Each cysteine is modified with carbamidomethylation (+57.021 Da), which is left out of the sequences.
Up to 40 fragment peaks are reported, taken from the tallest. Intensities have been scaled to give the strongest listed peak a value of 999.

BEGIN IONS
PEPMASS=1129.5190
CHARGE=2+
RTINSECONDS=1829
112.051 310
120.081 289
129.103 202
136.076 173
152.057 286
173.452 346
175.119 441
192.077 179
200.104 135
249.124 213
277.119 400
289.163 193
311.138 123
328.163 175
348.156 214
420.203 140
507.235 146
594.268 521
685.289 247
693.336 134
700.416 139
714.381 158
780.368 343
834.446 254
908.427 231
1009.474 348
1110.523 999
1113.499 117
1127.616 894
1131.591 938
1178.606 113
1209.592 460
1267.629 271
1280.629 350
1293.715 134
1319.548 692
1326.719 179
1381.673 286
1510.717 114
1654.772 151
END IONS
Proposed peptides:
- FEAQQGSETAVTTQSVSSMNR (secure)
PTMs: none
Molecular formula: C91H148N28O37S
Calculated mass: 2257.0281 Da
Bonds covered: 17 of 20
Observed mass: 2257.023 Da
Order not shown by the fragments: F1-E2, G6-S7
Peak identities: 120.081 imm F, 175.119 y1+, 200.104 int. AQ, 249.124 a2+, 277.119 b2+, 289.163 y2+, 328.163 int. AQQ, 348.156 b3+, 420.203 y3+, 507.235 y4+, 594.268 y5+, 693.336 y6+, 780.368 y7+, 908.427 y8+, 1009.474 y9+, 1110.523 y10+, 1209.592 y11+, 1280.629 y12+, 1381.673 y13+, 1510.717 y14+, 1654.772 y16+

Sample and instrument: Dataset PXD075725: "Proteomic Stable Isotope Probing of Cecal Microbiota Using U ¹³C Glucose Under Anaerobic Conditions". Recorded for this sample: organism: mouse cecal microbiota; treatment: 100% U-13C glucose labelling; medium: deoxygenated M9 medium with 0.3 g/L sodium thioglycolate; setting: anaerobic incubation. The protein sample was treated with trypsin for digestion. The spectra come from Orbitrap Fusion Lumos, and fragmentation was by HCD.